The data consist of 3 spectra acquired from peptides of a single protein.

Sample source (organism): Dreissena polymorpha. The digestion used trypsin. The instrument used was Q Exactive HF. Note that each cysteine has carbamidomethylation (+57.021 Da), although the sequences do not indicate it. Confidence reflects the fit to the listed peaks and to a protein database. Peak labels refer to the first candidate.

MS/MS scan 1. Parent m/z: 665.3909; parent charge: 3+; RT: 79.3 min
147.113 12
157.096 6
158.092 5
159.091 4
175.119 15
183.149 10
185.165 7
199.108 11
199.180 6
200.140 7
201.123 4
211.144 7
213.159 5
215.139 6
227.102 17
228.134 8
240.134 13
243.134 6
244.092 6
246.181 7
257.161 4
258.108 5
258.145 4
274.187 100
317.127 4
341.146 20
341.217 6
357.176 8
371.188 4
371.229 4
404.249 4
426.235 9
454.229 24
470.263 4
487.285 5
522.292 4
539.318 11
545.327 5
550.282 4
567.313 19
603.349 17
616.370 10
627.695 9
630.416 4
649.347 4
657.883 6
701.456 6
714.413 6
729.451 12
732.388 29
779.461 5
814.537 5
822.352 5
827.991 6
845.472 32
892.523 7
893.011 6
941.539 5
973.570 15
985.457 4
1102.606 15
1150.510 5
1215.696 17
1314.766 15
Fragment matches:
158.092  y(1)-17
175.119  y(1)
183.149  a(2)
185.165  internal IV-28
199.108  internal PE-28
200.140  internal NL-28
211.144  b(2)
213.159  internal IV
215.139  internal TL
227.102  internal PE
228.134  internal NL
240.134  internal EK-18
243.134  internal LE
244.092  internal EN
257.161  y(2)-17
258.145  internal EK
274.187  y(2)
341.146  internal PEN
341.217  internal NLI
357.176  internal ENL
371.229  internal LEK
426.235  a(4)
454.229  b(4)
470.263  internal ENLI
487.285  y(8)^2
539.318  a(5)
550.282  b(5)-17
567.313  b(5)
603.349  y(5)
627.695  y(16)^3
657.883  y(11)^2
732.388  y(6)
779.461  b(7)
827.991  y(14)^2
845.472  y(7)
892.523  y(15)^2
973.570  y(8)
1102.606  y(9)
1215.696  y(10)
1314.766  y(11)
Proposed peptide: LPENLIVLEKLETLDVR (almost certain, 99%)
Apparently also in the isolation window: GDTSGDYEKLLLALIKEK, charge 3, m/z 665.03; its peaks: y(1) 147.113, y(3) 404.249, y(5) 630.416, y(6) 701.456, y(7) 814.537

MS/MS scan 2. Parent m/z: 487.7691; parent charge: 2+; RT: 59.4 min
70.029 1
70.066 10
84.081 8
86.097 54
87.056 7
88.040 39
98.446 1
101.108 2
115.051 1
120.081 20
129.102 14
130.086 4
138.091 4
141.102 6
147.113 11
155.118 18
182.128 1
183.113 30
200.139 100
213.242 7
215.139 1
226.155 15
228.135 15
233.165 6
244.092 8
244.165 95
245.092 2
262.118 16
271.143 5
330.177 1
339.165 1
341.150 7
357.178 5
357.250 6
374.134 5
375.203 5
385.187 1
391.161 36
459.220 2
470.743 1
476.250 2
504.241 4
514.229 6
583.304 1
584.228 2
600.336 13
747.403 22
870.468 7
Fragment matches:
70.066  imm P
84.081  imm K-17
86.097  imm L/I
87.056  a(1)
101.108  imm K
120.081  imm F
129.102  y(1)-18
130.086  y(1)-17
147.113  y(1)
200.139  a(2)
226.155  y(2)-18
228.135  b(2)
244.092  internal NE
244.165  y(2)
262.118  internal FN
339.165  internal NEI-18
357.178  internal NEI
357.250  y(3)
375.203  b(3)
391.161  internal FNE
583.304  y(5)-17
600.336  y(5)
747.403  y(6)
Proposed peptide: NLFNEIPK (almost certain, 99%)

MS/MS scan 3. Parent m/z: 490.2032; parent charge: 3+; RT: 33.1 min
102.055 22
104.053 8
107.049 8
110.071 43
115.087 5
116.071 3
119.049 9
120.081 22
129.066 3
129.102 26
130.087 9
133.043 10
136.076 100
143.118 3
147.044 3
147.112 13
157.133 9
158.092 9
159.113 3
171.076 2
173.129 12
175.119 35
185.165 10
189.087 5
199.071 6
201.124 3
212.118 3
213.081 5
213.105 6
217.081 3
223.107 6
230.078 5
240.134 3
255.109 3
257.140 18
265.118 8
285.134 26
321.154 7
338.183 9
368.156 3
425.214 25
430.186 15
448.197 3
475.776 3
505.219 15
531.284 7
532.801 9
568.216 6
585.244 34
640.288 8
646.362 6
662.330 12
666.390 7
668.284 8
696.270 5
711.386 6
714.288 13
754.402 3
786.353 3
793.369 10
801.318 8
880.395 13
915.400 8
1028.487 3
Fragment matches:
102.055  imm E
110.071  imm H
120.081  imm F
133.043  imm C(cam)
136.076  imm Y
158.092  y(1)-17
175.119  y(1)
189.087  internal SE-28
199.071  internal SE-18
217.081  internal SE
257.140  a(2)
285.134  b(2)
321.154  y(2)-17
338.183  y(2)
425.214  y(3)
430.186  b(3)-18
448.197  b(3)
505.219  b(4)
568.216  y(4)-17
585.244  y(4)
640.288  a(5)
668.284  b(5)
696.270  y(5)-18
714.288  y(5)
801.318  y(6)
Proposed peptide: HFYGYSECSYR (almost certain, 99%)

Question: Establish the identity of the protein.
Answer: Uncharacterized protein (DPMN_001921, A0A9D4RQR9).

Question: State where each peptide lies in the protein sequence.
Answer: HFYGYSECSYR (22-32), LPENLIVLEKLETLDVR (98-114), NLFNEIPK (161-168).

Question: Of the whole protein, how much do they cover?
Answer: In residues: 36 of 309, or 12%.